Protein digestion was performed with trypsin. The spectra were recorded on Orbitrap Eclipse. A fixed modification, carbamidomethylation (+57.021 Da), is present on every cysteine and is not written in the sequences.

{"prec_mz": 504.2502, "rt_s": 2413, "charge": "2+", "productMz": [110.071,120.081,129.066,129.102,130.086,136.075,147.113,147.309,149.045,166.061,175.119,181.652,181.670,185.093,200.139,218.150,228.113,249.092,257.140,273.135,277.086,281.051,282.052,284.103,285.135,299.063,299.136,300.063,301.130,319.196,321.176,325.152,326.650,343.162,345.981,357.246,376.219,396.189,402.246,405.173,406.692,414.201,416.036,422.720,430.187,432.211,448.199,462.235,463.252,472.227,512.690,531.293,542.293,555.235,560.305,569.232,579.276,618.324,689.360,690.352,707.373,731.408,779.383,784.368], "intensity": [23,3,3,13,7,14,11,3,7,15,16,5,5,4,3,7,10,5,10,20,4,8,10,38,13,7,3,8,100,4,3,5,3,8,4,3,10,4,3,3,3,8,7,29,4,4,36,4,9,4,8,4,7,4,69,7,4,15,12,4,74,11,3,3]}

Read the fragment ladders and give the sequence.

For the precursor at m/z 504.2502 in charge state 2+, the neutral mass is 1006.486 Da.

Start at 19.018 (water plus a proton) and follow the y series from the C-terminus:
y1 147.113: +128.095 = K
y2 218.150: +71.037 = A
y3 319.196: +101.046 = T
y4 376.219: +57.023 = G
y5 463.252: +87.033 = S
y6 560.305: +97.053 = P
y7 707.373: +147.068 = F
Remainder from the last y ion to MH+: 300.12 = a gap, perhaps H + Y, or N + W

b series from the N-terminal end, starting value H+ (1.007):
b2 301.130: +300.123 = a gap, perhaps H + Y, or N + W
b3 448.199: +147.069 = F

Combined: <gap 300.123>FPSGTAK. These steps give only the mass of each gap.

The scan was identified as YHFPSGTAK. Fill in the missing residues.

YH accounts for the 300.123 gap (calc. 300.122).
The peptide's calculated mass is 1006.487 Da.

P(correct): 99%
Ions assigned:
147.113: y1
218.150: y2
319.196: y3
376.219: y4
463.252: y5
560.305: y6
707.373: y7
422.720: y8 2+
301.130: b2
448.199: b3
129.102: y1-H2O
130.086: y1-NH3
200.139: y2-H2O
542.293: y6-H2O
689.360: y7-H2O
690.352: y7-NH3
430.187: b3-H2O
273.135: a2
185.093: PS internal
257.140: HF-CO internal
285.135: HF internal
343.162: PSGT internal
414.201: PSGTA internal
110.071: immonium H
120.081: immonium F
136.075: immonium Y